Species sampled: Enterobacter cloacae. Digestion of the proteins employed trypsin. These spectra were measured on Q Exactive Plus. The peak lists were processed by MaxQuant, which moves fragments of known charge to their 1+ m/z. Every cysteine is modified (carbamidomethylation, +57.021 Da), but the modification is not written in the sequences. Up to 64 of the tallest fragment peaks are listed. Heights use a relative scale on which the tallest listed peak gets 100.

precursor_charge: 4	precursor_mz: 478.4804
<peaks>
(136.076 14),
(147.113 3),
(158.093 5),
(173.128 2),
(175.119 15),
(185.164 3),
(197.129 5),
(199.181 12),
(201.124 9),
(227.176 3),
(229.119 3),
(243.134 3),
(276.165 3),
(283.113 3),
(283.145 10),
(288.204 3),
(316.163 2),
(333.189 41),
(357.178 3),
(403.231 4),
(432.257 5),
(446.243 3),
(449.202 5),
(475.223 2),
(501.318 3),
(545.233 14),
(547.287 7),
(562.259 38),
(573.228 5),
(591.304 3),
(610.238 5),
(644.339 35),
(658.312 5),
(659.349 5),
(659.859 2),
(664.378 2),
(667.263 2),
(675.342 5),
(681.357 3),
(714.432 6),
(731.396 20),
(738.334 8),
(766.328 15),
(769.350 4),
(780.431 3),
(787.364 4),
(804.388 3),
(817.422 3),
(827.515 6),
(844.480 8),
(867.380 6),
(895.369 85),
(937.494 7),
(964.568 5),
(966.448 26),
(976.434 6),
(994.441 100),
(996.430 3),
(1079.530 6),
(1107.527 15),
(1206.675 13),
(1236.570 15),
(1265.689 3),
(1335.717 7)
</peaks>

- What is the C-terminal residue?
  Arginine, R.

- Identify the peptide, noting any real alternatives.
  GDYHHGVEVIEINDGTR (confident)

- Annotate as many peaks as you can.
  175.12 y1 +R, 276.17 y2 +T, 333.19 y3 +G, 562.26 y5 +ND, 675.34 y6 +I, 804.39 y7 +E, 610.24 b5, 667.26 b6 +G, 766.33 b7 +V, 895.37 b8 +E, 994.44 b9 +V, 1107.53 b10 +I, 1236.57 b11 +E, 158.09 y1-NH3, 316.16 y3-NH3, 545.23 y5-NH3, 658.31 y6-NH3, 787.36 y7-NH3, 976.43 b9-H2O, 738.33 a7, 867.38 a8, 966.45 a9, 1079.53 a10, 201.12 int(VE-CO), 229.12 int(VE), 243.13 int(IE), 357.18 int(EIN), 136.08 Y immonium

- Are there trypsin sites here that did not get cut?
  No, none.